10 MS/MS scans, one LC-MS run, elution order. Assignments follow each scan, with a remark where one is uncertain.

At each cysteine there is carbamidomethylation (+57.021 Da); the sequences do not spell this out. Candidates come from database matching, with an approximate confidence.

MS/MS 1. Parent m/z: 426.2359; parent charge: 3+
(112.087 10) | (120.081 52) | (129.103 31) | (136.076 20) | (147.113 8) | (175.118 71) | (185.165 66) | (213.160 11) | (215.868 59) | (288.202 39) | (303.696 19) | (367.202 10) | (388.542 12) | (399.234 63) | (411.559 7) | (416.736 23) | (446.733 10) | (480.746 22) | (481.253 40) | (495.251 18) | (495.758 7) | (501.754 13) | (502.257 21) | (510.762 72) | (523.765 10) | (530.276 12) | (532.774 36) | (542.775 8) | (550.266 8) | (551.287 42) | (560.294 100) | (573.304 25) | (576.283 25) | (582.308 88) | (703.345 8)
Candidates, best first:
1) IVATLGPAVEIR plus a calcium ion in place of two protons (+37.947 Da), site not determined (prob. 0.40)
2) something unlisted (prob. 0.60)
Ion assignments: 175.118 y1, 288.202 y2, 446.733 y8^2+, 532.774 y10^2+, 582.308 y11^2+, 388.542 y11^3+, 213.160 b2, 523.765 y10-H2O^2+, 573.304 y11-H2O^2+, 185.165 a2, 112.087 immonium R-NH3

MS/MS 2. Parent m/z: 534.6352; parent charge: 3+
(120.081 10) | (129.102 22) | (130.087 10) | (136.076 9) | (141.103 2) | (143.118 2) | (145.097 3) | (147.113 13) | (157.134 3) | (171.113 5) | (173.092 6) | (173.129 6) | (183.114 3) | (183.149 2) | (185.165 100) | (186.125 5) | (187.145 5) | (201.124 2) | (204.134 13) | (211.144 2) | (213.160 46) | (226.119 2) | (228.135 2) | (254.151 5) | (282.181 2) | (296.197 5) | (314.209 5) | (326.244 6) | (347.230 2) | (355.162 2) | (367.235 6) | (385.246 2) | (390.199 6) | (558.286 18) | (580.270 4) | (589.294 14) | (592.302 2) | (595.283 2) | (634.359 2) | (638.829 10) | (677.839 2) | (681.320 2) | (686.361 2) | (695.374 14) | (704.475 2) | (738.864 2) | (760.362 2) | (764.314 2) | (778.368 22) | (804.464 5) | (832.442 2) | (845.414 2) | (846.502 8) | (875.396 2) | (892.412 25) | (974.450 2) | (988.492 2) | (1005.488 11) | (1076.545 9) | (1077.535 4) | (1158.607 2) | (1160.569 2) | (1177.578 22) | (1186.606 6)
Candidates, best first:
1) LVLVTAINPTPAGEGK and a sodium ion in place of a proton (+21.982 Da), position not fixed by the fragments (prob. 0.90)
Ion assignments: 147.113 y1, 204.134 y2, 355.162 y3, 580.270 y6, 681.320 y7, 778.368 y8, 892.412 y9, 1005.488 y10, 1076.545 y11, 1177.578 y12, 589.294 y12^2+, 638.829 y13^2+, 695.374 y14^2+, 213.160 b2, 326.244 b3, 129.102 y1-H2O, 130.087 y1-NH3, 186.125 y2-H2O, 760.362 y8-H2O, 686.361 y14-H2O^2+, 185.165 a2, 145.097 internal-TA-CO, 173.092 internal-TA, 173.129 internal-VT-CO, 183.114 internal-VT-H2O, 201.124 internal-VT, 226.119 internal-PAG, 228.135 internal-IN, 296.197 internal-LVT-H2O, 314.209 internal-LVT, 385.246 internal-LVTA

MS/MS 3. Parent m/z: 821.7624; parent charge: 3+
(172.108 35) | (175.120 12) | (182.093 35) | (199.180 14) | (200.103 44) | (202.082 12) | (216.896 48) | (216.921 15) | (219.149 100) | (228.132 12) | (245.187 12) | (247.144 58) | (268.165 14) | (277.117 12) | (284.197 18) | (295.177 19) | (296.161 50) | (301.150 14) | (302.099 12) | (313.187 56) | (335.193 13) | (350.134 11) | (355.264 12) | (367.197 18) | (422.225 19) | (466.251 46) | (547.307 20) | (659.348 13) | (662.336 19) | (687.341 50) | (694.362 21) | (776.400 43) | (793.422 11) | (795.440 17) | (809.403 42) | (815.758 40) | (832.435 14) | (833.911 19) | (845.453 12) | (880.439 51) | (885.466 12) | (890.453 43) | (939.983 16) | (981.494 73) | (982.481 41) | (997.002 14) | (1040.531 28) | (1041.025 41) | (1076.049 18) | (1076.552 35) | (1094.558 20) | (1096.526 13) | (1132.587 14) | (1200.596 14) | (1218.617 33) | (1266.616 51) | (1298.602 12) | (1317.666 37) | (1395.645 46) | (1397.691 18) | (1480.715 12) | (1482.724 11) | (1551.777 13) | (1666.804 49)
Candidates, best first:
1) QALASNVIDAYVSE(+14.02)RPEALSSTK (prob. 0.70)
2) QALASNVIDAYVSER(+14.02)PEALSSTK (prob. 0.15)
3) something unlisted (prob. 0.15)
Same sequence; the site is what is uncertain.
Ion assignments (best match): 335.193 y3, 422.225 y4, 832.435 y8, 1218.617 y11, 1317.666 y12, 659.348 y12^2+, 1551.777 y14, 776.400 y14^2+, 1666.804 y15, 833.911 y15^2+, 890.453 y16^2+, 939.983 y17^2+, 997.002 y18^2+, 1040.531 y19^2+, 1076.049 y20^2+, 1132.587 y21^2+, 200.103 b2, 313.187 b3, 1200.596 y11-H2O, 182.093 b2-H2O, 295.177 b3-H2O, 296.161 b3-NH3, 367.197 b4-NH3, 172.108 a2, 815.758 precursor-H2O^3+, 301.150 internal-SNV, 350.134 internal-DAY, 1041.025 y19^2+ M+1, 1076.552 y20^2+ M+1

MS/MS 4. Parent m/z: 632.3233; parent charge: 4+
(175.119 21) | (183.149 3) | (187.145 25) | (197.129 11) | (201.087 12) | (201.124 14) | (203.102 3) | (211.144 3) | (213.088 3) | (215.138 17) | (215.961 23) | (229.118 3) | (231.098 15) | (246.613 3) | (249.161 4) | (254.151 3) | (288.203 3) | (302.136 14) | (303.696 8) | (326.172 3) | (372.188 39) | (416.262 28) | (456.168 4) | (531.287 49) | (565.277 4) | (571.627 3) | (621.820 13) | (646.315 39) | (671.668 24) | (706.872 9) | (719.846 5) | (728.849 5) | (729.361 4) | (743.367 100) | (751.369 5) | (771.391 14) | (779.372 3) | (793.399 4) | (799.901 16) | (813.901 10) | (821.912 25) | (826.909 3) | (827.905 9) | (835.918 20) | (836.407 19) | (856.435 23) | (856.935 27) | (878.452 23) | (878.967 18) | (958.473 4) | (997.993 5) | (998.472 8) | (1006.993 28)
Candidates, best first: unknown

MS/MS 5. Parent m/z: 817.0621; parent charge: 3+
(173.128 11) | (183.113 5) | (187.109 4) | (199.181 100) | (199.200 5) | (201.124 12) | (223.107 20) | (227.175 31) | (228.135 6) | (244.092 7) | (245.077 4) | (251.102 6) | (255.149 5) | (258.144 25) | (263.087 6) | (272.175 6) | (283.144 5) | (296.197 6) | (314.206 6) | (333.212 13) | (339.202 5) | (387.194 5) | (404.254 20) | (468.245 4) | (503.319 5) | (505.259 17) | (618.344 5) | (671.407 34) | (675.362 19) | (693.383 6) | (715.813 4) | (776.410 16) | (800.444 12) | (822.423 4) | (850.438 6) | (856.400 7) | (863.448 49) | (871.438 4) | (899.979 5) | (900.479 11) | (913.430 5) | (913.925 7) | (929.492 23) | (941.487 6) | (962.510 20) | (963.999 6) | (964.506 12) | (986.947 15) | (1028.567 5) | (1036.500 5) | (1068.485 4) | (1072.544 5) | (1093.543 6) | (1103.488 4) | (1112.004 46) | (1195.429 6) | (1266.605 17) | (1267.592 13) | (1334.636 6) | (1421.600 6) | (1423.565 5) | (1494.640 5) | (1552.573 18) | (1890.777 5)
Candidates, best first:
1) IISYFDTDEVSEVEEPAVASVK plus a sodium ion in place of a proton (+21.982 Da), site not determined (prob. 0.90)
Ion assignments: 333.212 y3, 404.254 y4, 503.319 y5, 671.407 y7, 800.444 y8, 929.492 y9, 1028.567 y10, 1266.605 y12, 913.430 y17^2+, 986.947 y18^2+, 1068.485 y19^2+, 1112.004 y20^2+, 227.175 b2, 314.206 b3, 1421.600 b12, 1103.488 y20-NH3^2+, 296.197 b3-H2O, 199.181 a2, 173.128 internal-IS-CO, 183.113 internal-IS-H2O, 187.109 internal-VS, 201.124 internal-IS, 223.107 internal-SY-CO, 245.077 internal-DE, 251.102 internal-SY, 258.144 internal-VAS, 339.202 internal-PAVA, 913.925 y17^2+ M+1

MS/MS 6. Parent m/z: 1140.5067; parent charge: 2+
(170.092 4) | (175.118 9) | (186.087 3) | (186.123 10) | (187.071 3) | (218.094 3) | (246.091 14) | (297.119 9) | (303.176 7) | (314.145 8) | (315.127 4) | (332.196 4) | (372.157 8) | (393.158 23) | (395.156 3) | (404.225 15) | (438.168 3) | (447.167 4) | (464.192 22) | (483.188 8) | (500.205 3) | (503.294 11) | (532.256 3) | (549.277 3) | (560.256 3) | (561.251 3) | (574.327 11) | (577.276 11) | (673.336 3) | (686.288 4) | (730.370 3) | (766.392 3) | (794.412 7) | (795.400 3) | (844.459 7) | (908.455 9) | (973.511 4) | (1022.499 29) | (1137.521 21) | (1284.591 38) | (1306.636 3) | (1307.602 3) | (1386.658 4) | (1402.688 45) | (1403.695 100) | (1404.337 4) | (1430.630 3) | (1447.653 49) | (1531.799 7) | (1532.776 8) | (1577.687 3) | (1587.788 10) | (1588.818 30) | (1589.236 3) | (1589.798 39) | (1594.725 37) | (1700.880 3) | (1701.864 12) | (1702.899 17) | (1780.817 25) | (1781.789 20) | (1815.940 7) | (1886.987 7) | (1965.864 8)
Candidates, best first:
1) N(+0.98)AQGQWFYFDNNGYAVTGAR (prob. 0.50)
2) NAQ(+0.98)GQWFYFDNNGYAVTGAR (prob. 0.45)
Same sequence; the site is what is uncertain.
Ion assignments (best match): 175.118 y1, 303.176 y3, 404.225 y4, 503.294 y5, 574.327 y6, 794.412 y8, 908.455 y9, 1022.499 y10, 1137.521 y11, 1284.591 y12, 1447.653 y13, 1594.725 y14, 1780.817 y15, 1965.864 y17, 187.071 b2, 315.127 b3, 500.205 b5, 686.288 b6, 560.256 y11-H2O^2+, 1430.630 y13-NH3, 1577.687 y14-NH3, 297.119 b3-H2O, 483.188 b5-NH3, 186.087 internal-QG, 314.145 internal-QGQ

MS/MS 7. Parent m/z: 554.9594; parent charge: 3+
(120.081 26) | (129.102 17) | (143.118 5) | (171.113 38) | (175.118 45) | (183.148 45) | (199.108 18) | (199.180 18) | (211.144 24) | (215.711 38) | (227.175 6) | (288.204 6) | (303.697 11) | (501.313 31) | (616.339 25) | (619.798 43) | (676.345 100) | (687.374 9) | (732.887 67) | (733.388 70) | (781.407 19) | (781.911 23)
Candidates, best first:
1) TPLLEALSEADNVLR and a sodium ion in place of a proton (+21.982 Da), position not fixed by the fragments (prob. 0.90)
Ion assignments: 175.118 y1, 288.204 y2, 501.313 y4, 616.339 y5, 687.374 y6, 619.798 y11^2+, 676.345 y12^2+, 732.887 y13^2+, 781.407 y14^2+, 199.108 b2, 171.113 a2, 183.148 internal-PL-CO, 199.180 internal-LL-CO, 211.144 internal-PL, 227.175 internal-LL, 733.388 y13^2+ M+1, 781.911 y14^2+ M+1

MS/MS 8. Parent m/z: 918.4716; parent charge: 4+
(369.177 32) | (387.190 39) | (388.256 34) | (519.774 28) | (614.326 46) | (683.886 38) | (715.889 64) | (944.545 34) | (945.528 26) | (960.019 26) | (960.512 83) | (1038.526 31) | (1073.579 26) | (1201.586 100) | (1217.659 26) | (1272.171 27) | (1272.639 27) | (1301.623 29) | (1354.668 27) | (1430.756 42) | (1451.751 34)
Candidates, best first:
1) AVDTLGEEAAAVFDAHLMVLADPEM(+15.99)IGQIKETIR with an M+1 precursor (prob. 0.60)
2) something unlisted (prob. 0.40)
Ion assignments: 944.545 y8, 1430.756 y12, 715.889 y12^2+, 1272.171 y22^2+, 1038.526 y28^3+, 387.190 b4, 683.886 y12-CH4SO^2+, 369.177 b4-H2O, 1354.668 b26-H2O^2+

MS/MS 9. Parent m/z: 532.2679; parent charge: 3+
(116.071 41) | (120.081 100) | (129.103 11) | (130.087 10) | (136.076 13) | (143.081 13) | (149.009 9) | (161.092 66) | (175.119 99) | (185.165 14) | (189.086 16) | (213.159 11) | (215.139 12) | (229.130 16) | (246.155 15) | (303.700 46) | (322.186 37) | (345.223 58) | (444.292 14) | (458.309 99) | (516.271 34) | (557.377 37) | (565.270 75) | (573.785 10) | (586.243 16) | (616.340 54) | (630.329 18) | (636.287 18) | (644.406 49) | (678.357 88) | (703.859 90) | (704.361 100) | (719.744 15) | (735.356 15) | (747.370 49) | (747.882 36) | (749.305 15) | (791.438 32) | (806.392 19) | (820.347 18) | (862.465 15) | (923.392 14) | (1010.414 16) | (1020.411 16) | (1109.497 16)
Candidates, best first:
1) TSFIDYAMSVIVAR + a sodium ion in place of a proton (+21.982 Da) (site open) (prob. 0.90)
Ion assignments: 175.119 y1, 246.155 y2, 345.223 y3, 458.309 y4, 557.377 y5, 644.406 y6, 573.785 y10^2+, 630.329 y11^2+, 703.859 y12^2+, 747.370 y13^2+, 189.086 b2, 586.243 b5, 749.305 b6, 820.347 b7, 229.130 y2-NH3, 565.270 y10-NH3^2+, 1020.411 b9-H2O, 161.092 a2, 185.165 internal-VI-CO, 213.159 internal-VI, 120.081 immonium F, 136.076 immonium Y, 704.361 y12^2+ M+1

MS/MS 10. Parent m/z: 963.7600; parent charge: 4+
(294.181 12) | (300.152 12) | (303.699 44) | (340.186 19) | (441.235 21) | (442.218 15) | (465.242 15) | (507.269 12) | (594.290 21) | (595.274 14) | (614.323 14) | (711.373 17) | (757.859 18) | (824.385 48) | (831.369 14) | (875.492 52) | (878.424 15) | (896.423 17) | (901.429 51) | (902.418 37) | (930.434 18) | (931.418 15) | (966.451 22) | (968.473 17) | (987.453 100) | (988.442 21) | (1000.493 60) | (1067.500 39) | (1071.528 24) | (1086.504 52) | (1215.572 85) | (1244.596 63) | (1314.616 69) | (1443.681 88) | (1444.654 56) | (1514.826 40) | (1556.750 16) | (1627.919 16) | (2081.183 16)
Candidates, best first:
1) RTENIESAVAEEN(+0.98)ASGIPEIIIGDLQILPDAFVAKK (prob. 0.45)
2) RTENIESAVAEENASGIPEIIIGDLQILPDAFVAKK with an M+1 precursor (prob. 0.10)
3) something unlisted (prob. 0.45)
Either deamidation, or the instrument picked a heavier isotope.
Ion assignments (best match): 875.492 y8, 1514.826 y14, 1627.919 y15, 614.323 b5, 901.429 b8, 1000.493 b9, 1071.528 b10, 1444.654 b13, 442.218 b8-H2O^2+, 300.152 internal-VAE, 340.186 internal-IPE

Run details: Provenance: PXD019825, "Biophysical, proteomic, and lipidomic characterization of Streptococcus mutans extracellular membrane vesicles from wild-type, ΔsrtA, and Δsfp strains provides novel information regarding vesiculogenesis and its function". Taxonomy: Streptococcus mutans serotype C. Recorded for this sample: material: cytoplasmic membrane; medium: Terleckyj defined medium; genotype: srtA deletion. Digestion enzyme: trypsin. The spectra were recorded on Q Exactive HF.